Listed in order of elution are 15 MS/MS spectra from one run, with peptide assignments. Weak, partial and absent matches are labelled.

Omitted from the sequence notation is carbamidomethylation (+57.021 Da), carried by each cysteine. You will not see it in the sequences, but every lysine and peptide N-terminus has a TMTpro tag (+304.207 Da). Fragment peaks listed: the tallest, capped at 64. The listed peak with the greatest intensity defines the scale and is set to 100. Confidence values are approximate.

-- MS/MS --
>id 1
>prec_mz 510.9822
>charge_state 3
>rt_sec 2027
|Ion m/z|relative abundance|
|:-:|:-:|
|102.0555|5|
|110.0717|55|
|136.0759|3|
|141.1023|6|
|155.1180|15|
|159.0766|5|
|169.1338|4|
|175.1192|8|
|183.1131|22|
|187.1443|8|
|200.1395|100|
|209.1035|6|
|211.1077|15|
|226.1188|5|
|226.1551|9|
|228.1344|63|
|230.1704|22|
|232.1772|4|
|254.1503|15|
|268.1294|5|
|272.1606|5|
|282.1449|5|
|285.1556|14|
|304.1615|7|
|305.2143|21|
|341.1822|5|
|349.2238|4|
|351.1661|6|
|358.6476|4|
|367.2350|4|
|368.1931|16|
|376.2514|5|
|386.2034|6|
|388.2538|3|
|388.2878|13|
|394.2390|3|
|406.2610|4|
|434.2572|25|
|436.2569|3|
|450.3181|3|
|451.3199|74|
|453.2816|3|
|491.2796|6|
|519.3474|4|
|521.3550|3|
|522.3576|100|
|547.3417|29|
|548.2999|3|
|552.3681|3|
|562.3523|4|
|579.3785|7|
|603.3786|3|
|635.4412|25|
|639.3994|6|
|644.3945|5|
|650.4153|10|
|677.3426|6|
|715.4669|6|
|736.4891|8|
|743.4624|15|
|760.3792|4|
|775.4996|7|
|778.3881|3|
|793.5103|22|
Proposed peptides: {"EIPVHAQK via the M+1 peak": "99%"}
Assigned peaks:
102.06: Imm-E
110.07: Imm-H
305.21: tag ion
394.24: y4²⁺
406.26: a1
434.26: b1
451.32: y1
519.35: a2
547.34: b2
562.35: y2-NH3
579.38: y2
644.39: b3
650.42: y3
715.47: a4
743.46: b4

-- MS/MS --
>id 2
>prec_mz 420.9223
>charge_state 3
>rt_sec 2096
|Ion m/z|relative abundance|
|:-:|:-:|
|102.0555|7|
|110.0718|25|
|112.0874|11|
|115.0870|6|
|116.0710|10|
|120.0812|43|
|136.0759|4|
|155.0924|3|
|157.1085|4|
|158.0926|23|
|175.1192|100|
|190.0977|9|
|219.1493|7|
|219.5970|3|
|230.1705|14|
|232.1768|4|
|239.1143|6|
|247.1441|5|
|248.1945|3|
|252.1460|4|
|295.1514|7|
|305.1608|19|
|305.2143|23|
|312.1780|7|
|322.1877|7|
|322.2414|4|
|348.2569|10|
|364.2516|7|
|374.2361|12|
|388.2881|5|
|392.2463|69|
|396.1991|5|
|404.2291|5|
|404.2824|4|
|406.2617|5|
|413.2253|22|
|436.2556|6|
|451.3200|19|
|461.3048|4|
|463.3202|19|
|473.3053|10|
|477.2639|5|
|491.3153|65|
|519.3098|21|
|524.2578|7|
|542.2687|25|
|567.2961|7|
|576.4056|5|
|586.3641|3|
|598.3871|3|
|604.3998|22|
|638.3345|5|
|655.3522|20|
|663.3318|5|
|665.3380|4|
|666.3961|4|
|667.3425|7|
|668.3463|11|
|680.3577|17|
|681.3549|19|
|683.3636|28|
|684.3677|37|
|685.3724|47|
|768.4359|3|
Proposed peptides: {"SVLLETHR via the M+2 peak": "99%"}
Protein match: Glyoxylate/hydroxypyruvate reductase A HPR2 (HPR2, Q9CA90)
Species: Arabidopsis thaliana
Assigned peaks:
102.06: Imm-E
110.07: Imm-H
112.09: Imm-R-NH3
157.11: y1-H2O
158.09: y1-NH3
175.12: y1
239.11: internal TH
295.15: y2-NH3
305.21: tag ion
312.18: y2
364.25: a1
392.25: b1
396.20: y3-NH3
413.23: y3
463.32: a2
473.31: b2-H2O
491.32: b2
524.26: y4-H2O
542.27: y4
576.41: a3
604.40: b3
655.35: y5
768.44: y6

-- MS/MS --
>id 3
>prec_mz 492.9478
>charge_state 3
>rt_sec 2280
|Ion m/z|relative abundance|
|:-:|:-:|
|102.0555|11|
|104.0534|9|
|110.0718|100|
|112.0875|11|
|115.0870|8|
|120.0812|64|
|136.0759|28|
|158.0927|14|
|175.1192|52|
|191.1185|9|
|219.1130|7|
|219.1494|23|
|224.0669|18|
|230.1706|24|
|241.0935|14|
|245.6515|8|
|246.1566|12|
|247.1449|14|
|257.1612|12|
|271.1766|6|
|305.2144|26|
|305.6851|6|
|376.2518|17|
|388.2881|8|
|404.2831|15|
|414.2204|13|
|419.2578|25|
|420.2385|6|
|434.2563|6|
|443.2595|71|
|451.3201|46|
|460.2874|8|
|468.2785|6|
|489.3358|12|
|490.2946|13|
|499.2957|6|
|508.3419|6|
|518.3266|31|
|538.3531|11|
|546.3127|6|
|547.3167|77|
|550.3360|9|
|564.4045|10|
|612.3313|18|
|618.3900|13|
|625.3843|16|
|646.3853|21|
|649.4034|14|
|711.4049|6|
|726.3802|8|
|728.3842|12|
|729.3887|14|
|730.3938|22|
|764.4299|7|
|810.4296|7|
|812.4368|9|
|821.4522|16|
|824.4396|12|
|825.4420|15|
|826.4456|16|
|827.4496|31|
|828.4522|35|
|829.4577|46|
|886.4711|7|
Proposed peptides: {"VNHGDVYVIR via the M+1 peak": "99%"}
Assigned peaks:
110.07: Imm-H
112.09: Imm-R-NH3
136.08: Imm-Y
158.09: y1-NH3
175.12: y1
271.18: y2-NH3
305.21: tag ion
404.28: b1
414.22: b5²⁺
518.33: b2
550.34: y4
649.40: y5
764.43: y6
821.45: y7

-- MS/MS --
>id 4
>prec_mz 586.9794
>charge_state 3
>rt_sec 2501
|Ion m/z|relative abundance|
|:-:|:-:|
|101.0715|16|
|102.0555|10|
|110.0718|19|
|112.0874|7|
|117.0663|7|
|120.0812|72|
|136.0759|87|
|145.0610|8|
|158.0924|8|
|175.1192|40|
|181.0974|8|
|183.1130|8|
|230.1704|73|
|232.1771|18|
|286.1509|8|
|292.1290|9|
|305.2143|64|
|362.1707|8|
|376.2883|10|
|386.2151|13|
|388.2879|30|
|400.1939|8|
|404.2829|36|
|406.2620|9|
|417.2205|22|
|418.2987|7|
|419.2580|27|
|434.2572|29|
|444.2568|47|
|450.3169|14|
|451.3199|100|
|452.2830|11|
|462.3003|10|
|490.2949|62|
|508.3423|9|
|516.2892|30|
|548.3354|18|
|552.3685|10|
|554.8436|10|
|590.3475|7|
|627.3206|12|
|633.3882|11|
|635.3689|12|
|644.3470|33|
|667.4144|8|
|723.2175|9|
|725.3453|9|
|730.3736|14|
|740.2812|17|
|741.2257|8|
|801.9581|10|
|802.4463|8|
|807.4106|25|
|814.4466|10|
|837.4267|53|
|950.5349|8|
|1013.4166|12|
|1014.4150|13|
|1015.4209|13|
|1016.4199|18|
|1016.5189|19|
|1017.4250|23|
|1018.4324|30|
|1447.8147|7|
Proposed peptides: {"VSGSSDLYQVNQR via the M+2 peak": "99%"}
Assigned peaks:
101.07: Imm-Q
112.09: Imm-R-NH3
136.08: Imm-Y
158.09: y1-NH3
175.12: y1
286.15: y2-NH3
305.21: tag ion
376.29: a1
400.19: y3-NH3
404.28: b1
417.22: y3
516.29: y4
548.34: b3
627.32: y5-NH3
635.37: b4
644.35: y5
807.41: y6
837.43: b6

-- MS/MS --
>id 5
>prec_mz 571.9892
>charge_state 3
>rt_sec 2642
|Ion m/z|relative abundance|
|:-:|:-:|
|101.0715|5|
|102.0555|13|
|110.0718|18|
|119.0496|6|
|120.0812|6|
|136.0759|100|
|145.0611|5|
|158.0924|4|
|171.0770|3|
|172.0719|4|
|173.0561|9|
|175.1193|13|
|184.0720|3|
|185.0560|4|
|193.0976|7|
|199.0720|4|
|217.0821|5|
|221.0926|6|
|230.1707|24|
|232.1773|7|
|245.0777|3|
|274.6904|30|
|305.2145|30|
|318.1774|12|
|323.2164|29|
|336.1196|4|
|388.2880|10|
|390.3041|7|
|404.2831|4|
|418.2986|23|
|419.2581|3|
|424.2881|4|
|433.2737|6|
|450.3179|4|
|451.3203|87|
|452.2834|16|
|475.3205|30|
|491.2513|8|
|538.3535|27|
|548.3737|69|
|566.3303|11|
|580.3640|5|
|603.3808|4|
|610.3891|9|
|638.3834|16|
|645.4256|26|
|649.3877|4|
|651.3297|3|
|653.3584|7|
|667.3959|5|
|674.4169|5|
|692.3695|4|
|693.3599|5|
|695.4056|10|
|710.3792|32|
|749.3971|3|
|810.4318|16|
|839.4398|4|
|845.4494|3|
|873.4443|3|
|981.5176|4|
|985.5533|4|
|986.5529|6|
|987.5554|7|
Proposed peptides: {"LGYGDNGSPPK via the M+1 peak": "99%"}
Assigned peaks:
136.08: Imm-Y
145.06: internal GS
172.07: internal NG
173.06: internal GD
193.10: internal GY-CO
221.09: internal GY
274.69: y2²⁺
305.21: tag ion
323.22: y3²⁺
336.12: internal YGD
390.30: a1
418.30: b1
451.32: y1
475.32: b2
548.37: y2
610.39: a3
638.38: b3
645.43: y3
695.41: b4
810.43: b5

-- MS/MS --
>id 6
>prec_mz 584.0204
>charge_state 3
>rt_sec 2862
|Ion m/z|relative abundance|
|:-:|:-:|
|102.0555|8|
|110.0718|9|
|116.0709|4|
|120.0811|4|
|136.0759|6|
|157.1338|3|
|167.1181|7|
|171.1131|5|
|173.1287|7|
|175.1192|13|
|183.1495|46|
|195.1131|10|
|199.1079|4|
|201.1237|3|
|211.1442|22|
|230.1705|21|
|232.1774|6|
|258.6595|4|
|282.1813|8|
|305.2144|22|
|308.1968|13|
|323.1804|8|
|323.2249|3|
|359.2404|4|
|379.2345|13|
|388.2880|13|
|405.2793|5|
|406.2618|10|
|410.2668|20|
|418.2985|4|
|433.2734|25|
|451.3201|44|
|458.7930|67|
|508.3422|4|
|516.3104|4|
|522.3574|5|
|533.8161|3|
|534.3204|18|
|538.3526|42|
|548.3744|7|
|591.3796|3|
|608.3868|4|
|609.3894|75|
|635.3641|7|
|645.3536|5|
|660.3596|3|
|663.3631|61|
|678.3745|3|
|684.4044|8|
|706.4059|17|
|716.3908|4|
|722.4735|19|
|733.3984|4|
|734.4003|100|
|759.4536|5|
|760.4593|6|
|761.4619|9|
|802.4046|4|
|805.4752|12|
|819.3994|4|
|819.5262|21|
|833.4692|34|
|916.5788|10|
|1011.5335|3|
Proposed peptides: {"QTEAVPPIASK via the M+1 peak": "99%"}
Protein match: Probable elongation factor 1-gamma 1 (At1g09640, O04487)
Species: Arabidopsis thaliana
Assigned peaks:
102.06: Imm-E
167.12: internal PP-CO
171.11: internal AV
183.15: internal PI-CO
195.11: internal PP
211.14: internal PI
282.18: internal PIA
305.21: tag ion
308.20: internal PPI
379.23: internal PPIA
405.28: a1
410.27: y5²⁺
433.27: b1
451.32: y1
458.79: y6²⁺
516.31: b2-H2O
534.32: b2
538.35: y2
591.38: y3-H2O
609.39: y3
635.36: a3
645.35: b3-H2O
663.36: b3
706.41: a4
716.39: b4-H2O
722.47: y4
734.40: b4
805.48: a5
819.53: y5
833.47: b5
916.58: y6

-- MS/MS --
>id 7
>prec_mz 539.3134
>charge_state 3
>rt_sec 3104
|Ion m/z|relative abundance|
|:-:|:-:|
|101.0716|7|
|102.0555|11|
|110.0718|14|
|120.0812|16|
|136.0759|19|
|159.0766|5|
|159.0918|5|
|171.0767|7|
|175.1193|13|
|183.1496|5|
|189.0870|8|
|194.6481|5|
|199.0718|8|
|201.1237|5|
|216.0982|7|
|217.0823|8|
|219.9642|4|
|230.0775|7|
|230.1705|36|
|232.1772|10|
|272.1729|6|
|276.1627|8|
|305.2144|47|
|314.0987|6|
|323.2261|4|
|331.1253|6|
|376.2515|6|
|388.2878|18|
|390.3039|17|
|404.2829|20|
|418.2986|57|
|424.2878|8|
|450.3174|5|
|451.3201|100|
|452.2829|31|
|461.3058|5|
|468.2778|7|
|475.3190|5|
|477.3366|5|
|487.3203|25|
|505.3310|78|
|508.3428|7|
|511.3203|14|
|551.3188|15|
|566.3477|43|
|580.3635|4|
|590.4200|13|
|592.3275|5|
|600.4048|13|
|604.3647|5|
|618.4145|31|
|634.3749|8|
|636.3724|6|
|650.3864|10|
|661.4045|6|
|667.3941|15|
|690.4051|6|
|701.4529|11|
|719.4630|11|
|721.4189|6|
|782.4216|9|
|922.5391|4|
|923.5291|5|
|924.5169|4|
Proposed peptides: {"LSLTNDTDK via the M+1 peak": "99%"}
Assigned peaks:
189.09: internal DT-CO
199.07: internal DT-H2O
201.12: internal SL
216.10: internal TN
217.08: internal DT
230.08: internal ND
305.21: tag ion
331.13: internal TND
390.30: a1
418.30: b1
451.32: y1
477.34: a2
487.32: b2-H2O
505.33: b2
566.35: y2
590.42: a3
600.40: b3-H2O
618.41: b3
667.39: y3
701.45: b4-H2O
719.46: b4
782.42: y4

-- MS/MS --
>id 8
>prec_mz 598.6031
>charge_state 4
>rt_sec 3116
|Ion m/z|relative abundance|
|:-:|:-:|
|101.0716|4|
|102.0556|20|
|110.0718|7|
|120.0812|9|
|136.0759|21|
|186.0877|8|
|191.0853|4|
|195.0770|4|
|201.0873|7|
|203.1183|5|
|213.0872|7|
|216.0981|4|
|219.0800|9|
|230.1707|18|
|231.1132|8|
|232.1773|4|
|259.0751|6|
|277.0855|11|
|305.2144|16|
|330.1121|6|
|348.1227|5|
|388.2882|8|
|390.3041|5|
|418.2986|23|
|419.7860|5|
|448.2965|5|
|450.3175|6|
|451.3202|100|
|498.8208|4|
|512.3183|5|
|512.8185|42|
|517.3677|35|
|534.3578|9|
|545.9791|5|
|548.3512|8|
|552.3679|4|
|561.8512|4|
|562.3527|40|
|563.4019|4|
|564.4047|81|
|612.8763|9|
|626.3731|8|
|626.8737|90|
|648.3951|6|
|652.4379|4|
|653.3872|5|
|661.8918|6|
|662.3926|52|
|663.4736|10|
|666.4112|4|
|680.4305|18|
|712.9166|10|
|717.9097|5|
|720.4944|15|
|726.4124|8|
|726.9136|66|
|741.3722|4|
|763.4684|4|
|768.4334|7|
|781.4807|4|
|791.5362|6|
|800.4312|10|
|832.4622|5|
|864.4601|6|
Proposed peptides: {"TKGEVEAEM(ox)AGVLK via the M+1 peak": "99%"}
Assigned peaks:
102.06: Imm-E
191.09: internal M(ox)A-CO
201.09: internal EA
219.08: internal M(ox)A
259.08: internal EM(ox)-H2O
277.09: internal EM(ox)
305.21: tag ion
330.11: internal AEM(ox)-H2O
348.12: internal AEM(ox)
419.79: b2²⁺
448.30: b3²⁺
451.32: y1
512.82: b4²⁺
562.35: b5²⁺
564.40: y2
626.87: b6²⁺
653.39: b7-H2O²⁺
662.39: b7²⁺
663.47: y3
717.91: b8-H2O²⁺
720.49: y4
726.91: b8²⁺
791.54: y5
800.43: b9²⁺
864.46: b11²⁺

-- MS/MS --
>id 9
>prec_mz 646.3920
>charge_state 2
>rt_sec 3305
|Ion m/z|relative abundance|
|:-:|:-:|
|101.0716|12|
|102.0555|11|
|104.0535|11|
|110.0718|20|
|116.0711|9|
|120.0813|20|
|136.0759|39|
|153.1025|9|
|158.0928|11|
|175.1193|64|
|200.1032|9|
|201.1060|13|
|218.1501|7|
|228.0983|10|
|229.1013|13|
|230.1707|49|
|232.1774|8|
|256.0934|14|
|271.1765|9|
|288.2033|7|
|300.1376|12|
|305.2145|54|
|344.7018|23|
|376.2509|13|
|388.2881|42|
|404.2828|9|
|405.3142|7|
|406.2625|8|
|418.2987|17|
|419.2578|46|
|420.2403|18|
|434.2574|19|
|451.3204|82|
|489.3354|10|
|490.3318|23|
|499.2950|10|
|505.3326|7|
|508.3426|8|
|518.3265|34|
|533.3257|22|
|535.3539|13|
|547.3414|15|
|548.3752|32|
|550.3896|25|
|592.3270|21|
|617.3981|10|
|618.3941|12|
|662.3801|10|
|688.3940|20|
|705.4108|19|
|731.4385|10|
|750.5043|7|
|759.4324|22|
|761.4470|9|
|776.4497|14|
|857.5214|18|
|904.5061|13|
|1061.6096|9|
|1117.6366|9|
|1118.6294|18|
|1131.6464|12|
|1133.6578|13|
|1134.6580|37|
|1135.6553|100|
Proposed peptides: {"ESAIAQVIR via the M+1 peak": "99%"}
Protein match: F17A17.37 protein (ATHA2-1, Q9SFB1)
Species: Arabidopsis thaliana
Assigned peaks:
101.07: Imm-Q
102.06: Imm-E
158.09: y1-NH3
175.12: y1
271.18: y2-NH3
288.20: y2
305.21: tag ion
406.26: a1
434.26: b1
592.33: b3
705.41: b4
776.45: b5
857.52: y8
904.51: b6

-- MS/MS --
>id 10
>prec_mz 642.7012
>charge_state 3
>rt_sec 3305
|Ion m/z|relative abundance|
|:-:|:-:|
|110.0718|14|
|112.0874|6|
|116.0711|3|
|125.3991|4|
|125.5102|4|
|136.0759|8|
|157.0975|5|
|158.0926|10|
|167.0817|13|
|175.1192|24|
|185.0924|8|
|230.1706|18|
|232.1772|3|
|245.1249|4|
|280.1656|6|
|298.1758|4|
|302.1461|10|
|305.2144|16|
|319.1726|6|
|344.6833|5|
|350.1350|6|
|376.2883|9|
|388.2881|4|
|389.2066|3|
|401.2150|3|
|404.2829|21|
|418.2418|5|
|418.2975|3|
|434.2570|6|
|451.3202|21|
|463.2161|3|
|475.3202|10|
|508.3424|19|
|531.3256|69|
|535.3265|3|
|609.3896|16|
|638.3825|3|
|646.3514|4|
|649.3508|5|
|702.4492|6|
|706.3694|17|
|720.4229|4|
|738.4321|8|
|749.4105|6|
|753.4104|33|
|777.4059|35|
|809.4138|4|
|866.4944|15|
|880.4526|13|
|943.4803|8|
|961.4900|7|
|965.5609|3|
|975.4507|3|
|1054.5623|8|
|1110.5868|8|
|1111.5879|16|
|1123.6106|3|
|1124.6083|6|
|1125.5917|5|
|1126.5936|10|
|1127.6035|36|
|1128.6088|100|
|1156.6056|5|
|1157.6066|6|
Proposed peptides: {"EAGSGAPSLLETGK via the M+1 peak": "99%"}
Assigned peaks:
305.21: tag ion
434.26: b1
451.32: y1
508.34: y2
609.39: y3
649.35: b4
706.37: b5
720.42: y4-H2O
738.43: y4
749.41: a6
777.41: b6
943.48: b8-H2O
961.49: b8

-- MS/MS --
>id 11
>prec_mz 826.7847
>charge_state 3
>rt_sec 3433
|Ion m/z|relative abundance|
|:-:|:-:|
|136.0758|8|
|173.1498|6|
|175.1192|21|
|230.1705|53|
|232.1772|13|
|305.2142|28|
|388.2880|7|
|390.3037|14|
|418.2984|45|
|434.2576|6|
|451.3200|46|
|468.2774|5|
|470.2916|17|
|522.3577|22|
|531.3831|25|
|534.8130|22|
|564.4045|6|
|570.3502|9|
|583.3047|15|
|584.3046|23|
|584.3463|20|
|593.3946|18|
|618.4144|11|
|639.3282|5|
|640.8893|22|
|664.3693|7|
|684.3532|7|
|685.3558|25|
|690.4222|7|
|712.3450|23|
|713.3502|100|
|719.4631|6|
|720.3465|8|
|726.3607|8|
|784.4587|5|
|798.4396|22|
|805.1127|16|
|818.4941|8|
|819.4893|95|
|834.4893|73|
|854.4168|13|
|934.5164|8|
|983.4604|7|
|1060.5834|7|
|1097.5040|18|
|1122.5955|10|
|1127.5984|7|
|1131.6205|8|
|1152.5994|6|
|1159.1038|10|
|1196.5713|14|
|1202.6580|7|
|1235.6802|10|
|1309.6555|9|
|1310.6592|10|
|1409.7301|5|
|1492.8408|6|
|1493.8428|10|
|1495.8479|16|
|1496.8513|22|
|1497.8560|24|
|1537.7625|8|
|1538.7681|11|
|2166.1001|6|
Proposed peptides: {"SKDEVIVNEQSGYLMR via the M+2 peak": "99%"}
Assigned peaks:
136.08: Imm-Y
175.12: y1
305.21: tag ion
470.29: b3²⁺
534.81: b4²⁺
584.35: b5²⁺
639.33: y5
640.89: b6²⁺
690.42: b7²⁺
726.36: y6
854.42: y7
983.46: y8
1097.50: y9
1196.57: y10
1309.66: y11
1310.66: y11 13C
1537.76: y13
1538.77: y13 13C

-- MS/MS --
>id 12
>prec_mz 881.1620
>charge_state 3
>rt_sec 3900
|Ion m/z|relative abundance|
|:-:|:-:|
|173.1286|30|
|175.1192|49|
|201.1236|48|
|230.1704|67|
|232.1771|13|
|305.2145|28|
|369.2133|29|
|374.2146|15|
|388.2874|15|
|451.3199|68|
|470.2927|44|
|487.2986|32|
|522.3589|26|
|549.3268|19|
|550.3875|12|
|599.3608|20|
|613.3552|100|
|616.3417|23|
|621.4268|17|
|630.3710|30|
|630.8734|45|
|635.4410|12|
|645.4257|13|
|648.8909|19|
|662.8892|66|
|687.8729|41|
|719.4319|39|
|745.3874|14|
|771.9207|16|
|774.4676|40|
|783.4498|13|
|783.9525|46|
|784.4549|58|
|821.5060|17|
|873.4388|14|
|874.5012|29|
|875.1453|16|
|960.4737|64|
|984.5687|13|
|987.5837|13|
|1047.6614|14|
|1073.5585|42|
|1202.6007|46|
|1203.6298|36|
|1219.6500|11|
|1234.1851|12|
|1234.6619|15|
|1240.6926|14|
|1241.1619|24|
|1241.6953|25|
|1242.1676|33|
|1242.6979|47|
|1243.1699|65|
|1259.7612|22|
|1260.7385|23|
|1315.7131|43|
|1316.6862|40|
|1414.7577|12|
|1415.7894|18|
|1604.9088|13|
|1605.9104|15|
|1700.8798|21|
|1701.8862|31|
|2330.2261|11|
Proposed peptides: {"KSDGTQVLEISQEELAQR via the M+2 peak": "99%"}
Assigned peaks:
175.12: y1
305.21: tag ion
374.21: y3
470.29: b3²⁺
487.30: y4
549.33: b5²⁺
613.36: b6²⁺
616.34: y5
662.89: b7²⁺
719.43: b8²⁺
745.39: y6
783.95: b9²⁺
784.45: b9²⁺ 13C
873.44: y7
960.47: y8
1073.56: y9
1202.60: y10
1414.76: y12
1700.88: y15
1701.89: y15 13C

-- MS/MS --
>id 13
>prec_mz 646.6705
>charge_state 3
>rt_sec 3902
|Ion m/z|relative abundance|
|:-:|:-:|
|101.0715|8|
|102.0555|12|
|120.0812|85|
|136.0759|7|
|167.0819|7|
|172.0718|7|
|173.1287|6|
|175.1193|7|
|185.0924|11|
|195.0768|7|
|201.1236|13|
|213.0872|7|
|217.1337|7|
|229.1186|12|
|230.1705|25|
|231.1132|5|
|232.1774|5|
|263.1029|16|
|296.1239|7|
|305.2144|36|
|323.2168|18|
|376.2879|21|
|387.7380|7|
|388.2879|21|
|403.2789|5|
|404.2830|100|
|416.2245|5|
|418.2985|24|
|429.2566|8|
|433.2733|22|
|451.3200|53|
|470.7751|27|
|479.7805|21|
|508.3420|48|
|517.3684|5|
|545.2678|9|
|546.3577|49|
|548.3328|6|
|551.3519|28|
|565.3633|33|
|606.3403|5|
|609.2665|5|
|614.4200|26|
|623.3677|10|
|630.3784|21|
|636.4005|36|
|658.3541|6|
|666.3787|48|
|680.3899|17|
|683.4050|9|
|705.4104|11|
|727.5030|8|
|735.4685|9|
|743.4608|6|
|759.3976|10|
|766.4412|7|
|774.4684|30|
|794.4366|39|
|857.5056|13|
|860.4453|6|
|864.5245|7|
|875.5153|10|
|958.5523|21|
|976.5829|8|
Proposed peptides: {"VFDQFDSN(deam)GDGK": "60%", "VFDQFDSNGDGK via the M+1 peak": "30%"}
Either deamidation, or the instrument picked a heavier isotope.
Protein match: Probable calcium-binding protein CML27 (CML27, Q9LE22)
Species: Arabidopsis thaliana
Assigned peaks, taking the likeliest candidate:
101.07: Imm-Q
120.08: Imm-F
305.21: tag ion
376.29: a1
404.28: b1
451.32: y1
508.34: y2
551.35: b2
606.34: y3-NH3
623.37: y3
666.38: b3
680.39: y4
766.44: a4
794.44: b4

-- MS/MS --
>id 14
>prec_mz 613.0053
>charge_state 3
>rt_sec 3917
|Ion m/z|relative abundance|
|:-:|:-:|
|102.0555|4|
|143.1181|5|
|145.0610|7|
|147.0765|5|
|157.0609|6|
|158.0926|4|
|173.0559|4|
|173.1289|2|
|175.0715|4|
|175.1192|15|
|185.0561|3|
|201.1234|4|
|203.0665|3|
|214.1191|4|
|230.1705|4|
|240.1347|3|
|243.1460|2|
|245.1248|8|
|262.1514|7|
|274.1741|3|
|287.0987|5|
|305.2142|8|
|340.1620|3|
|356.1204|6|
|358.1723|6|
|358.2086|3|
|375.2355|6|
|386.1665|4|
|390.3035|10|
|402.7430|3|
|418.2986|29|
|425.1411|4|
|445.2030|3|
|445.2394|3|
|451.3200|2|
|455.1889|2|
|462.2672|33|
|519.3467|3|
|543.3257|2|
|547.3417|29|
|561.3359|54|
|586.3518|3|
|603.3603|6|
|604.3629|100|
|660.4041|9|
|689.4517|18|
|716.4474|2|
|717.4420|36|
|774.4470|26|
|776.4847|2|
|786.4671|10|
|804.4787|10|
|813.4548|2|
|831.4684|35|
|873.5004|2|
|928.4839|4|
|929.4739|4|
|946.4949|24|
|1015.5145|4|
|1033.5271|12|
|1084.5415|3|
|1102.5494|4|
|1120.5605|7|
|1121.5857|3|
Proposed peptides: {"LEGISSN(deam)GGGVVSLSR": "99%"}
Assigned peaks:
102.06: Imm-E
145.06: internal N(deam)G-CO
147.08: internal SS-CO
157.06: internal SS-H2O
158.09: y1-NH3
173.06: internal N(deam)G
173.13: internal IS-CO
175.07: internal SS
175.12: y1
185.06: internal SN(deam)-H2O
201.12: internal IS
203.07: internal SN(deam)
214.12: internal GGV
245.12: y2-NH3
262.15: y2
287.10: internal N(deam)GGG
305.21: tag ion
358.21: y3-NH3
375.24: y3
390.30: a1
418.30: b1
445.24: y4-NH3
462.27: y4
519.35: a2
543.33: y5-H2O
547.34: b2
561.34: y5
586.35: b3-H2O
604.36: b3
660.40: y6
689.45: a4
717.44: b4
774.45: y8
776.48: a5
786.47: b5-H2O
804.48: b5
813.45: y9-H2O
831.47: y9
873.50: b6-H2O
928.48: y10-H2O
929.47: y10-NH3
946.49: y10
1015.51: y11-H2O
1033.53: y11

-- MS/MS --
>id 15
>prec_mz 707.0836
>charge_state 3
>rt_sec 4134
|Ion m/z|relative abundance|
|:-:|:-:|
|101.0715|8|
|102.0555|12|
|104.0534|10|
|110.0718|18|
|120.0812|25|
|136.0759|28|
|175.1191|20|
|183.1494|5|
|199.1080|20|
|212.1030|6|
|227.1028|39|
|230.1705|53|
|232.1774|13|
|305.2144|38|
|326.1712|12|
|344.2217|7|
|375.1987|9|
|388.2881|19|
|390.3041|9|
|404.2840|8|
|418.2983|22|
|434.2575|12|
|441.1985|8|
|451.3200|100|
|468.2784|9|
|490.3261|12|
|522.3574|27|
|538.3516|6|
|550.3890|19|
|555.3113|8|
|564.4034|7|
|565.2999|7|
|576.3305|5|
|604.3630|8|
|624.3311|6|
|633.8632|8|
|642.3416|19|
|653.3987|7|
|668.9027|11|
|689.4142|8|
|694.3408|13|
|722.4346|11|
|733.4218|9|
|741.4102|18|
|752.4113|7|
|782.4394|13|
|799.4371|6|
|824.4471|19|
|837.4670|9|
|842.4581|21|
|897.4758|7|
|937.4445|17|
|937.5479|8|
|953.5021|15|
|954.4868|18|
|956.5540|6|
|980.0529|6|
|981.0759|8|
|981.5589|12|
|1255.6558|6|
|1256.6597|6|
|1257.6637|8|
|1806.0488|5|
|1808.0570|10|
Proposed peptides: {"IKEIEDEMAK via the M+1 peak": "99%"}
Protein match: Developmentally-regulated G-protein 3 (DRG3, Q9SVA6)
Species: Arabidopsis thaliana
Assigned peaks:
102.06: Imm-E
104.05: Imm-M
305.21: tag ion
390.30: a1
418.30: b1
451.32: y1
490.33: b3²⁺
522.36: y2
538.35: b4-NH3²⁺
653.40: y3
668.90: b6²⁺
733.42: b7²⁺
782.44: y4
842.46: y9-NH3²⁺
897.48: y5

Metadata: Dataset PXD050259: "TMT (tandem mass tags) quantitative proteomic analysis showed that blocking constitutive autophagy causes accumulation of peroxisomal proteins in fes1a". Derived from Arabidopsis thaliana. Conditions of this sample: material: seedlings; medium: MS solid medium. Protease for the digest: trypsin. Spectra were acquired by HCD fragmentation; the instrument was Q Exactive HF.